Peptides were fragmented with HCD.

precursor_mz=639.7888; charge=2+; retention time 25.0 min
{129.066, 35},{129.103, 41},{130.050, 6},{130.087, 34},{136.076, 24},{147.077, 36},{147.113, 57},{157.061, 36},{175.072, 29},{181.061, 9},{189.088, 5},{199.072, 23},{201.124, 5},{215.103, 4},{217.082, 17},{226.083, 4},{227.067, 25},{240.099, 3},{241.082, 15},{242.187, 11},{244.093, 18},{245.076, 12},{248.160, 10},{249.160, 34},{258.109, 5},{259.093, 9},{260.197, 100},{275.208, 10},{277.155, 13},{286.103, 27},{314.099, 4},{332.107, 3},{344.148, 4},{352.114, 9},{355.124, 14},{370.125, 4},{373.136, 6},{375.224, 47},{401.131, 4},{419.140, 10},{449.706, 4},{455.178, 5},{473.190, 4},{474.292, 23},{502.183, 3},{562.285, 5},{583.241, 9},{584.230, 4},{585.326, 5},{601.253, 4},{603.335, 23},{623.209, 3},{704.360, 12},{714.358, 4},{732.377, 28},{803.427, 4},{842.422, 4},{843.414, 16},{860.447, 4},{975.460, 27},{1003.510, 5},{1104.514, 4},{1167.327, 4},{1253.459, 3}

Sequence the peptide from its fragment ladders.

The neutral mass of the precursor (m/z 639.7888, 2+) is 1277.563 Da.

y ions read from the C-terminal end; the starting point is water plus a proton (19.018):
y1 147.113: +128.095 = K
y2 260.197: +113.084 = L/I
y3 375.224: +115.027 = D
y4 474.292: +99.068 = V
y5 603.335: +129.043 = E
y6 732.377: +129.042 = E
y8 975.460: +243.083 = a gap that may be D + Q, or E + N, or G + W (this step gives no order)
y9 1104.514: +129.054 = E
Last y ion to MH+: 174.06 = possibly S + S

For the b series, read from the N-terminus and start from a proton (1.007):
b2 175.072: +174.065 = possibly S + S
b4 419.140: +244.068 = a gap that may be D + E (this step gives no order)

Across the two ladders, b 419.140 to the complement of y 975.460: 115.02 = D
Across the two ladders, b 419.140 to the complement of y 732.377: 128.06 = Q

Together the steps give {174.065}EDQEEVDLK, with each open stretch written as its mass. Any L could be I.

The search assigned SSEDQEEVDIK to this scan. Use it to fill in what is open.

SS weighs 174.064, for the gap of 174.065.
Calculated mass 1277.562 Da; observed 1277.563 Da.

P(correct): 99%
Ions assigned: 129.103 [y1-H2O], 130.087 [y1-NH3], 147.077 [a2], 147.113 [y1], 157.061 [b2-H2O], 175.072 [b2], 189.088 [internal SE-CO], 199.072 [internal SE-H2O], 215.103 [internal VD], 217.082 [internal SE], 227.067 [internal ED-H2O], 240.099 [internal QE-H2O], 241.082 [internal EE-H2O], 242.187 [y2-H2O], 244.093 [internal DQ], 245.076 [internal ED], 258.109 [internal QE], 259.093 [internal EE], 260.197 [y2], 286.103 [b3-H2O], 314.099 [internal SED-H2O], 332.107 [internal SED], 344.148 [internal EVD], 355.124 [internal EDQ-H2O], 373.136 [internal EDQ], 375.224 [y3], 401.131 [b4-H2O], 419.140 [b4], 473.190 [internal EEVD], 474.292 [y4], 585.326 [y5-H2O], 603.335 [y5], 732.377 [y6], 842.422 [y7-H2O], 843.414 [y7-NH3], 975.460 [y8], 1104.514 [y9]